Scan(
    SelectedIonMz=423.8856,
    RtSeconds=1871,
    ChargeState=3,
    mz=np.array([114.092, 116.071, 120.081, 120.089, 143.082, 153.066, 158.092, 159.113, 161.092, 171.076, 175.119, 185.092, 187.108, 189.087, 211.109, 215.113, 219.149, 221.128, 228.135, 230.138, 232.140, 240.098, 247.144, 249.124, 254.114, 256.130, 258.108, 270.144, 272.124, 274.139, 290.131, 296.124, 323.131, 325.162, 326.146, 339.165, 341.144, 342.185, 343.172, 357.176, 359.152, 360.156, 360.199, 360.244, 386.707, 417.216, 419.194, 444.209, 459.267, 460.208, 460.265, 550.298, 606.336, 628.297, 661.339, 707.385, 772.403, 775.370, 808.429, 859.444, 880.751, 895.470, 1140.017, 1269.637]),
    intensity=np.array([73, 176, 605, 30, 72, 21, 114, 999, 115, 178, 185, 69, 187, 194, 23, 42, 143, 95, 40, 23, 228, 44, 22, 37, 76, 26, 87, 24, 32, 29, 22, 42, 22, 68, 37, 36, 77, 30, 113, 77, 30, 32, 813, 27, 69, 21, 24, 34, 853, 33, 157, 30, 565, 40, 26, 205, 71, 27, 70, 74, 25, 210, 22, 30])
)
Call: SVSTSTTFVQGR
Assignment confidence: near certain
Elemental formula: C53H88N16O20
Explained intensity: 78%
From protein: DnaJ homolog subfamily B member 2 (DNAJB2, P25686)
Protein's organism: Homo sapiens
Stretches of unproven order: S1-V2
Peak assignments: y1 175.119, y2 232.140, y3 360.199, y4 459.267, y4++ 230.138, y5 606.336, y6 707.385, y7 808.429, y8 895.470, b2 187.108, b3 274.139, y1-NH3 158.092, y2-NH3 215.113, y3-NH3 343.172, b3-H2O 256.130, b4-H2O 357.176, b5-H2O 444.209, a2 159.113, p 1269.637, internal ST-CO 161.092, internal ST-H2O 171.076, internal ST 189.087, internal FV-CO 219.149, internal TF-CO 221.128, internal VQ 228.135, internal FV 247.144, internal TF 249.124, immonium F 120.081

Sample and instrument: The sample originates from Homo sapiens. The sample was digested using trypsin. MS/MS fragmentation: HCD.